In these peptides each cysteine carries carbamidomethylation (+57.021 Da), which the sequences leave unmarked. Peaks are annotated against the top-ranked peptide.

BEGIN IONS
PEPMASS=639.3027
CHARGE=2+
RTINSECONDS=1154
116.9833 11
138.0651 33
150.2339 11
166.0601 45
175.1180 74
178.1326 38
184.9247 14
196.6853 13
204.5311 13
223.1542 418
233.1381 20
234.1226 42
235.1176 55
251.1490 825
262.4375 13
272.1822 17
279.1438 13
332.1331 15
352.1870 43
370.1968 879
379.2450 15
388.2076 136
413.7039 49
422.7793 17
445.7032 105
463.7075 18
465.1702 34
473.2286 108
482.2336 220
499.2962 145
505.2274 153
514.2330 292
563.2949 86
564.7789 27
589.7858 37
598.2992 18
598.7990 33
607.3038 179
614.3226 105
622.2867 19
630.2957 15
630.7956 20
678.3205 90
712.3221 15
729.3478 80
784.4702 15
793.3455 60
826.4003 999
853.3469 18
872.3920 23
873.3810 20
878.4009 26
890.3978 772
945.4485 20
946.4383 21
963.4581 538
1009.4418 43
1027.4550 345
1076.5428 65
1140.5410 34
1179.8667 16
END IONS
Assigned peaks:
* 175.1180 = y1 +R
* 563.2949 = y4 +M[Oxidation]QI
* 678.3205 = y5 +D
* 793.3455 = y6 +D
* 890.3978 = y7 +P
* 445.7032 = y7^2
* 1027.4550 = y8 +H
* 514.2330 = y8^2
* 1140.5410 = y9 +L
* 251.1490 = b2 +HL
* 388.2076 = b3 +H
* 499.2962 = y4-CH4SO
* 614.3226 = y5-CH4SO
* 729.3478 = y6-CH4SO
* 826.4003 = y7-CH4SO
* 872.3920 = y7-H2O
* 873.3810 = y7-NH3
* 413.7039 = y7-CH4SO^2
* 963.4581 = y8-CH4SO
* 1009.4418 = y8-H2O
* 482.2336 = y8-CH4SO^2
* 505.2274 = y8-H2O^2
* 1076.5428 = y9-CH4SO
* 233.1381 = b2-H2O
* 370.1968 = b3-H2O
* 223.1542 = a2
* 607.3038 = prec-CH4SO^2
* 630.2957 = prec-H2O^2
* 630.7956 = prec-NH3^2
* 235.1176 = int. HP
* 465.1702 = int. HPDD
Plausible peptides:
  HLHPDDM[Oxidation]QIR: confident
PTMs: oxidation on M7
Bond coverage: 7 of 9
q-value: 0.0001
Species: Flavobacterium johnsoniae
Observed mass: 1276.591 Da
Order not shown by the fragments: M7-I9

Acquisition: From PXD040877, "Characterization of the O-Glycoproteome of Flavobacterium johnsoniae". The biological material was derived from Flavobacterium johnsoniae UW101. Protease used: trypsin. The experiment used Orbitrap Fusion Lumos as its mass spectrometer.